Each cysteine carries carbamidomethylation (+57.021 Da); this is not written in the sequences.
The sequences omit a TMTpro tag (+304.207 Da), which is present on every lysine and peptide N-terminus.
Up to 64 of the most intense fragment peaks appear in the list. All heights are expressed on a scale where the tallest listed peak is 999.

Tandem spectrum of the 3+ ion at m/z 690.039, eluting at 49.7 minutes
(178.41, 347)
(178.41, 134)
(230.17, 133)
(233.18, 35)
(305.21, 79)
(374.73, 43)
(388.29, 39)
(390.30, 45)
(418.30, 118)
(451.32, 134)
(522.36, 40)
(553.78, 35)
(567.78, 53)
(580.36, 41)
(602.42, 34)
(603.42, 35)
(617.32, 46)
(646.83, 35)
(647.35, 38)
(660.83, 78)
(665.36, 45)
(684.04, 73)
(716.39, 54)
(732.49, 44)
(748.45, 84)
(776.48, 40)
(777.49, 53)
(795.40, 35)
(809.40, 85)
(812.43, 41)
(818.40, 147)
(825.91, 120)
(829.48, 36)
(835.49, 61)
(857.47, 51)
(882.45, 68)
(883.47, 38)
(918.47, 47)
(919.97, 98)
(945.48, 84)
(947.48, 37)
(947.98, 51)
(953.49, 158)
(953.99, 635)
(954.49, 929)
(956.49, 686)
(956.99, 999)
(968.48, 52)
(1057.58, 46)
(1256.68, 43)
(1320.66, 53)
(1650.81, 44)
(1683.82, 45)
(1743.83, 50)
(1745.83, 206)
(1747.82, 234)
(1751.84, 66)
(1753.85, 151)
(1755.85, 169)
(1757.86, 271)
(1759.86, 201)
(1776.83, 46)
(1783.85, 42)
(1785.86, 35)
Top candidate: unknown
Precursor neutral mass: 2067.095 Da

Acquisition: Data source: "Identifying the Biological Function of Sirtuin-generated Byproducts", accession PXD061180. The sample derives from Homo sapiens. Sample details: strain: HCT116; material: cell lysate; extract: soluble fraction after 48-58 °C heat gradient; multiplexed treatments: water control, O-acetyl-ADP-ribose, ADP-ribose, nicotinamide, NAD, AMP (1 mM each). The proteins were cleaved with trypsin. Instrument: Orbitrap Fusion Lumos (fragmentation by HCD).